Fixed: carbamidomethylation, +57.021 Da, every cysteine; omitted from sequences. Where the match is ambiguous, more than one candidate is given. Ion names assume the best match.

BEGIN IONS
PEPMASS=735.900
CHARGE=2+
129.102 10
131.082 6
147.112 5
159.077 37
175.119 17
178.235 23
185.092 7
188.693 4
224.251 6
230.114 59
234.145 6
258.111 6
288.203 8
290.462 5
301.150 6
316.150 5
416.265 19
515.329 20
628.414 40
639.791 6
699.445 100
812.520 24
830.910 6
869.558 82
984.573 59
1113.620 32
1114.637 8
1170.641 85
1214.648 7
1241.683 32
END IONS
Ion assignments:
175.12: y1
288.20: y2
416.27: y3
515.33: y4
628.41: y5
699.45: y6
812.52: y7
869.56: y8
984.57: y9
1113.62: y10
1170.64: y11
1241.68: y12
159.08: b2
230.11: b3
301.15: b4
131.08: a2
Interpretation: SAAAGEN[Deamidated]GLALVQIR
P(correct): 0.99
Modifications: deamidation on N7
Molecular formula: C62H107N19O22
Calculated monoisotopic mass: 1469.7838 Da
Source protein: Uncharacterized protein LOC113493813 (LOC113493813, A0A7E5VHA9)
Neutral mass: 1469.785 Da
Residues the ladder does not order: S1-A2

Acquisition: The study's record names Spodoptera frugiperda and Trichoplusia ni. Sample conditions: strain: High Five; material: cells; extract: tryptic peptides, high pH reversed-phase prefractionated; method: MaxQuant Andromeda peak list, HCD FTMS. Proteolysis: trypsin. Fragments with a clear isotope pattern were recalculated as singly charged ions.